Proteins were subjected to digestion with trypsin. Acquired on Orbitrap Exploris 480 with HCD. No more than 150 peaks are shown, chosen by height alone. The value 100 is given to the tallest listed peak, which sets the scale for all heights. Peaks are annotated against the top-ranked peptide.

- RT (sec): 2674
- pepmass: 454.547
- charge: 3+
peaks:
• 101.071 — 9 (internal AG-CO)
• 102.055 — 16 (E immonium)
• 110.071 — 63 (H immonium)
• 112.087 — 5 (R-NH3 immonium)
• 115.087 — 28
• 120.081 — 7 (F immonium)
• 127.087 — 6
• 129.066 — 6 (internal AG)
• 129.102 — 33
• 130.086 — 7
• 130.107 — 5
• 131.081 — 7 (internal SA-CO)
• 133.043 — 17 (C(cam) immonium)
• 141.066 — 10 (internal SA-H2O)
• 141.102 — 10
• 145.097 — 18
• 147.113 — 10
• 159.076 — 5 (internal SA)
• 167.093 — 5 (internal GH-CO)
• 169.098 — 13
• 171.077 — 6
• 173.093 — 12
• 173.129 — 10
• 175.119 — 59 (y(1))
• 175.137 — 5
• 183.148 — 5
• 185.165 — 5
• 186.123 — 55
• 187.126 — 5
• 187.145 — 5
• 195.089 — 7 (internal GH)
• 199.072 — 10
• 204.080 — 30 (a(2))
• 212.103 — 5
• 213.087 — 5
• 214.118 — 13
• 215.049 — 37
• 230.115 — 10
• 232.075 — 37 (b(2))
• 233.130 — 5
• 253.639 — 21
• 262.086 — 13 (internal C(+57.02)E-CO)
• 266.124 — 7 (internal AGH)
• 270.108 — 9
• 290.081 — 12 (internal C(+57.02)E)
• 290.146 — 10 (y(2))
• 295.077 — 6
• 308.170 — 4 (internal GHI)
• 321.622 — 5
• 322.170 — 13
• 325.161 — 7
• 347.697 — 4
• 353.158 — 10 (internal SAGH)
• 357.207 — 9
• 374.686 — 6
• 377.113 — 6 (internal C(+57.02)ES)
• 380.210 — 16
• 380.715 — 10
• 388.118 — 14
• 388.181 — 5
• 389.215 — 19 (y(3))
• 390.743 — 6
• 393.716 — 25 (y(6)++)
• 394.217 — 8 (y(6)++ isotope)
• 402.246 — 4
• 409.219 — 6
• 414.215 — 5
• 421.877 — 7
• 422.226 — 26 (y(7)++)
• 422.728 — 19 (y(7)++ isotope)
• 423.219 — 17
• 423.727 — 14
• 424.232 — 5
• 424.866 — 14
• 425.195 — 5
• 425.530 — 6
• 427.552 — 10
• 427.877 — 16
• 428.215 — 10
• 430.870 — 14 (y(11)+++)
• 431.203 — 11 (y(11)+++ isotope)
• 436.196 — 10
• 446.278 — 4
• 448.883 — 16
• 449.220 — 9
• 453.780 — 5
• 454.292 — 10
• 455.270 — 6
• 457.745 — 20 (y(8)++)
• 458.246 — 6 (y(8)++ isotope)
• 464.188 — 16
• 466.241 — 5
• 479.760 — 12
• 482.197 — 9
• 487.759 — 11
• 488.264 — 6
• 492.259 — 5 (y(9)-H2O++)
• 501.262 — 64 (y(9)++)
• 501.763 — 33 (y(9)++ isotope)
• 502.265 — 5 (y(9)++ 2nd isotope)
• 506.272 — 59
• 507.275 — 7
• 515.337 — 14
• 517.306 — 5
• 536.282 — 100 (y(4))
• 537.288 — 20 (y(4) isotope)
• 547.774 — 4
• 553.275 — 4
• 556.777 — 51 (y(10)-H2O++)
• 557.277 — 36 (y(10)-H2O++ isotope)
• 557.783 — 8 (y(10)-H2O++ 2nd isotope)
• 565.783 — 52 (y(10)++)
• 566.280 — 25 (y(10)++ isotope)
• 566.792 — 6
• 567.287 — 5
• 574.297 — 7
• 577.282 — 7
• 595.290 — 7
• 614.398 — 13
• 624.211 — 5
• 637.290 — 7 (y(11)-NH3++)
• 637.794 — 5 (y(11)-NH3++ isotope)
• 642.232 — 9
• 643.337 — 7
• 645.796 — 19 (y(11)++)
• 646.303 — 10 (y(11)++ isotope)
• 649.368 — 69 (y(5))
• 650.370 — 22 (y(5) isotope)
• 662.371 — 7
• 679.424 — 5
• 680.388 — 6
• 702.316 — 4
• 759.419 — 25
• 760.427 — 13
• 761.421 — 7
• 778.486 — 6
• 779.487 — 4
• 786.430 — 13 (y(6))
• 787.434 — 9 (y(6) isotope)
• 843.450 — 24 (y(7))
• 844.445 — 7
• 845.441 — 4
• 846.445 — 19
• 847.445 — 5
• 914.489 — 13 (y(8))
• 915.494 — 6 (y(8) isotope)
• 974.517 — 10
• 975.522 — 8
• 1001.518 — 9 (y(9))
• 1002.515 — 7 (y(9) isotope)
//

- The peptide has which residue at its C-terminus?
  R = arginine.

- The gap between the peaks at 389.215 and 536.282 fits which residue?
  The observed gap, 147.067, agrees with the residue mass of phenylalanine (F), 147.068.

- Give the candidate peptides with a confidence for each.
  AC(+57.02)ESAGHIFVDR
ID confidence: 0.99
Other candidates: none in contention